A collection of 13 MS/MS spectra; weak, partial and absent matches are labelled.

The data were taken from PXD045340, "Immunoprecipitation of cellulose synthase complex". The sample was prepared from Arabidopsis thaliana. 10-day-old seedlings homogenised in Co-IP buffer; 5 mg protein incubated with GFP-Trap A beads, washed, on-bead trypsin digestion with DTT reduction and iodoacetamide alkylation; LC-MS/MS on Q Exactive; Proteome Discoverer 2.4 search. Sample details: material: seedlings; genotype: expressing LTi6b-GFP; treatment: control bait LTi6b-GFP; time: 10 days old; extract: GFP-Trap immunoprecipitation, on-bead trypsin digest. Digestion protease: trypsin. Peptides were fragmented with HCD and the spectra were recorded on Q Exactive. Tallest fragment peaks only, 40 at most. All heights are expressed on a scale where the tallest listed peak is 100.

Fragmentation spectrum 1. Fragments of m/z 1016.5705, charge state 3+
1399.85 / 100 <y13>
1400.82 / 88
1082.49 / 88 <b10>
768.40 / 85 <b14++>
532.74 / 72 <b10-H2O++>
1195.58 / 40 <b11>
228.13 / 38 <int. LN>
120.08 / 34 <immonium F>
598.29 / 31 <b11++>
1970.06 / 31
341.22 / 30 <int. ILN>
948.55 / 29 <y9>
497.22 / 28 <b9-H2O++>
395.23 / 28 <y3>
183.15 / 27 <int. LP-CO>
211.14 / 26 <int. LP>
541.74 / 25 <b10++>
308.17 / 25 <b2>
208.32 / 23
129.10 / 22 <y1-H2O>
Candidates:
  [Carbamidomethyl]-IHSENTGNTAILNLLPLLQGNVGLIFTK: 30%
  IH[Carbamidomethyl]SENTGNTAILNLLPLLQGNVGLIFTK: 5%
  none of these: 65%

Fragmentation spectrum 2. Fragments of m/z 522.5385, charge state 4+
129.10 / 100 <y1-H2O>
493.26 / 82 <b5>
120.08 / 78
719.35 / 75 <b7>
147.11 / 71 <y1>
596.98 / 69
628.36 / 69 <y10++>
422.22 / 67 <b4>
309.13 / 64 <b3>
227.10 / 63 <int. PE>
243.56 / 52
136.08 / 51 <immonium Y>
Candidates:
  [Carbamyl]-AHGLAPEIPEDLYHLIKK: 40%
  none of these: 60%

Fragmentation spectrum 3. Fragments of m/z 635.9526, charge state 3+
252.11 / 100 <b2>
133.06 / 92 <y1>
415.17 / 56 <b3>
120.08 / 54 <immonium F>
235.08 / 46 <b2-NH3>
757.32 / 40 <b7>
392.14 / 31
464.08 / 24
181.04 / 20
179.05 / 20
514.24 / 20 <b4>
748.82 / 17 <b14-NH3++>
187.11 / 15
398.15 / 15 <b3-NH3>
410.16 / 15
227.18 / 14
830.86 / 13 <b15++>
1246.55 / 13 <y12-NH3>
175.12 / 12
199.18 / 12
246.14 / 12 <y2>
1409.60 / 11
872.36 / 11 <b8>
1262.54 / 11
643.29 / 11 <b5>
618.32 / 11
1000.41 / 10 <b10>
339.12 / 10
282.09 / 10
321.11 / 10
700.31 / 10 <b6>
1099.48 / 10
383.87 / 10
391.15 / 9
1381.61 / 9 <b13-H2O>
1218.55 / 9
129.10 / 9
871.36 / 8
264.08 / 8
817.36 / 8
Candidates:
  NHYVEGGDAGNRENFIN: 99%
Cleavage: one end was not made by the enzyme

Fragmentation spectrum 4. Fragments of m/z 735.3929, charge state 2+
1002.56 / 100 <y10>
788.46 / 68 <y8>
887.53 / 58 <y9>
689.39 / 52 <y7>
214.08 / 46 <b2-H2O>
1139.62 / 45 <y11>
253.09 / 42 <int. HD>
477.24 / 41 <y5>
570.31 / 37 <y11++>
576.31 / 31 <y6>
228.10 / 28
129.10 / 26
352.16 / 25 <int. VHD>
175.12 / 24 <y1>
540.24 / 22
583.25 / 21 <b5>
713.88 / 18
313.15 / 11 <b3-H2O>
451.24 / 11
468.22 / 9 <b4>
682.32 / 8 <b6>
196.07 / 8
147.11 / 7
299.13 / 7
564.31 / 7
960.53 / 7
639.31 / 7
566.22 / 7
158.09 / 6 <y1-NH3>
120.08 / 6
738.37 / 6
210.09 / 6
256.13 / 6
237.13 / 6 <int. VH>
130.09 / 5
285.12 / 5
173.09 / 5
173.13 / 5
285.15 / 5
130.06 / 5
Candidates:
  [Carbamyl]-STVHDVVLVGGSTR: 85%
  none of these: 15%

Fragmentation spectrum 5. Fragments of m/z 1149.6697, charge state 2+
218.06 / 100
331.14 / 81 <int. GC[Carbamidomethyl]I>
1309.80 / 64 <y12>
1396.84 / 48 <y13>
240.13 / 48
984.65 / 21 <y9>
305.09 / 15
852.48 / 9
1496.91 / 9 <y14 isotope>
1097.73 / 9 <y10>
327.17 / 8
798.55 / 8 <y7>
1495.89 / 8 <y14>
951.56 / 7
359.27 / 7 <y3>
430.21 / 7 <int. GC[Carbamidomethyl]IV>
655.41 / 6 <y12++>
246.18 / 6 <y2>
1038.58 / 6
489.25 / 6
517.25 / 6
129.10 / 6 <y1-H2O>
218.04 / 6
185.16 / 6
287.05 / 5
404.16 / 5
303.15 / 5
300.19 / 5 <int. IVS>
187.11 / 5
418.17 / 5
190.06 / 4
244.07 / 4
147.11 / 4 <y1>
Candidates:
  KSVRGC[Carbamidomethyl]IVSPDLSVLNLVIVK via the M+2 peak: 90%

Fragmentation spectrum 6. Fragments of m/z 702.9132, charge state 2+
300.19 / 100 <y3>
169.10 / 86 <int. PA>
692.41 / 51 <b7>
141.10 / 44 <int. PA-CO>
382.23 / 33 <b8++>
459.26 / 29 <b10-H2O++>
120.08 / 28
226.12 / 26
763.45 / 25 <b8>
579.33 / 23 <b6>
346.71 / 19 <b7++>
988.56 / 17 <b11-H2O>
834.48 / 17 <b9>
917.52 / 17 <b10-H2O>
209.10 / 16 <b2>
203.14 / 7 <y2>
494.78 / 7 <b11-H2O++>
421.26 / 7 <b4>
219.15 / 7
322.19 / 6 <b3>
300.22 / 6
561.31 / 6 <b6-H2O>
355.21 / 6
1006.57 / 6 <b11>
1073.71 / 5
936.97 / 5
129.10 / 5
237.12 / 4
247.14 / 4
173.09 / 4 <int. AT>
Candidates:
  HAIVSAIAATAVPAL: 99%
Cleavage: one end was not made by the enzyme

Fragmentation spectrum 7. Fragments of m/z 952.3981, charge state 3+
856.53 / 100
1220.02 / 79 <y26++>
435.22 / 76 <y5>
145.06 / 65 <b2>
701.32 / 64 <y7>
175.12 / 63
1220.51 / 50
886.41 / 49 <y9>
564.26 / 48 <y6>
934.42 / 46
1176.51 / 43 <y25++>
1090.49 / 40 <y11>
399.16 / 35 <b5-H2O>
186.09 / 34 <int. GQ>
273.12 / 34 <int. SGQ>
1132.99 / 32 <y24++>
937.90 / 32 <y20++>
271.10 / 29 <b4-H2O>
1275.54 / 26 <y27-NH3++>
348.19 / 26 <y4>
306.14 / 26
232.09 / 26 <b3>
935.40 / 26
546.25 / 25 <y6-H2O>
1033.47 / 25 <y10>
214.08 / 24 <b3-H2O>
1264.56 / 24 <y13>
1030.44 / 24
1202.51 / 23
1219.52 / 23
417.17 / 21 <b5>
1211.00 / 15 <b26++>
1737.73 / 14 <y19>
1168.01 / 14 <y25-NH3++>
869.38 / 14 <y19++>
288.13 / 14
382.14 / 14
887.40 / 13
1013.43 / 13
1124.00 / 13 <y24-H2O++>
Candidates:
  SGSGQSSGFGQ[Deamidated]HGSGSGQSSGFGQHESGSGK: 45%
  none of these: 55%

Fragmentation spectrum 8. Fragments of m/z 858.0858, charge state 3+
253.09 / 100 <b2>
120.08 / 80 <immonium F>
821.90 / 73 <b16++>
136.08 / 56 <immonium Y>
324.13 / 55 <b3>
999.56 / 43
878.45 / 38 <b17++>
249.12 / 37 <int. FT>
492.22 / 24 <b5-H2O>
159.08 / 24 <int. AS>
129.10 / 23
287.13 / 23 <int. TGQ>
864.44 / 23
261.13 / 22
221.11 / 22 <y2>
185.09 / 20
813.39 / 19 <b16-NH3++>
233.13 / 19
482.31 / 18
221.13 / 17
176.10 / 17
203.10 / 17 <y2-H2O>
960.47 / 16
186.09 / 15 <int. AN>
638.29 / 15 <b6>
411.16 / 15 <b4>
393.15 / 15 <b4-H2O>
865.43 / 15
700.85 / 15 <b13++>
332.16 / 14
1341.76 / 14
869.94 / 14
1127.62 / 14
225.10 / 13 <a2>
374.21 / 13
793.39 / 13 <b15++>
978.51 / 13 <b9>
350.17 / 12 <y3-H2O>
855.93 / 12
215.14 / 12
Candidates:
  DHASVQLNIGHLDANGLYTGQFTT: 90%
Cleavage: one end was not made by the enzyme

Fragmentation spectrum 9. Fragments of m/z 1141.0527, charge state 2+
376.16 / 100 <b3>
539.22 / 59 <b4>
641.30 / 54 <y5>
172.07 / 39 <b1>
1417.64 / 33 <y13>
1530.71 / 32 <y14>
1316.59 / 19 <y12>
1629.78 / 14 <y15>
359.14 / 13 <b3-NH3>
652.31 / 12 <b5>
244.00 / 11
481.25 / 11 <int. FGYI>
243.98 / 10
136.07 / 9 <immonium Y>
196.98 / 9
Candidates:
  [Carbamyl]-QFGYIVLTTSAGIMDHEEAR: 40%
  none of these: 60%

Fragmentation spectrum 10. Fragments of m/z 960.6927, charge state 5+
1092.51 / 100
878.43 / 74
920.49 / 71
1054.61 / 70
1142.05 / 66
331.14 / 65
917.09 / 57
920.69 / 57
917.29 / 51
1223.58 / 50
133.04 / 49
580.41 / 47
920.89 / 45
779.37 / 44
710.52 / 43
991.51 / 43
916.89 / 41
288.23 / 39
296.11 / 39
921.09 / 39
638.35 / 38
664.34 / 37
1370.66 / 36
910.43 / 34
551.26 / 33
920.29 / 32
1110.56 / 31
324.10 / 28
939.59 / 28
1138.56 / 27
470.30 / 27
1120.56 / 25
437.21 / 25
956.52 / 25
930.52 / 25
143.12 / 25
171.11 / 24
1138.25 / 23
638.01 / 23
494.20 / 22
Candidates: unknown

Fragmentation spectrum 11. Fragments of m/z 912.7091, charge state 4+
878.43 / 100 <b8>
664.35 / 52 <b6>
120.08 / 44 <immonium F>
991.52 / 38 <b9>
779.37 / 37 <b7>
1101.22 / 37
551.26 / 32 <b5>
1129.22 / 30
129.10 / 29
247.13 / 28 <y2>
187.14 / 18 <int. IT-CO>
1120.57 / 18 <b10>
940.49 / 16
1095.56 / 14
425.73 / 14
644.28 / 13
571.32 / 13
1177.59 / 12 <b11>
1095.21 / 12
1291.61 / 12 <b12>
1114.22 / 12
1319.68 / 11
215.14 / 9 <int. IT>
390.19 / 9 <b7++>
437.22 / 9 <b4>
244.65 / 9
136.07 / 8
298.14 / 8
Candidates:
  LGEHNIDVLEGNEQFINAAKIITHPNFNGNTLD: 90%
Cleavage: one end was not made by the enzyme

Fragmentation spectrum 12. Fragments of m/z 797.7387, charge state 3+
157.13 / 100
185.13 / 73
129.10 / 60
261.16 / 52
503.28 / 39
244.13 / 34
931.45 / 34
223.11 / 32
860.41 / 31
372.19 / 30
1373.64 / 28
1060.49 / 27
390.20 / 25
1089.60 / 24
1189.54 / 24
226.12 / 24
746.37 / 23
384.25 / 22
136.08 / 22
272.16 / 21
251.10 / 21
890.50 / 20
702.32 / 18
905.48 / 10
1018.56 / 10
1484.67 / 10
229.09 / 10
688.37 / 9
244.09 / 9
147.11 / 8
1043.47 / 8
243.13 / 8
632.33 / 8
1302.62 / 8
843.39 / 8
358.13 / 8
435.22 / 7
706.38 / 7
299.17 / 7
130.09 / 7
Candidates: unassigned

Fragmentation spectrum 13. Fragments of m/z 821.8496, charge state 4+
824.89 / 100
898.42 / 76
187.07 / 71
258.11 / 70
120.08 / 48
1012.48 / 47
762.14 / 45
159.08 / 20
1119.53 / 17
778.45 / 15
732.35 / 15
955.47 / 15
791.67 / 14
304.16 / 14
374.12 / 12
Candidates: unknown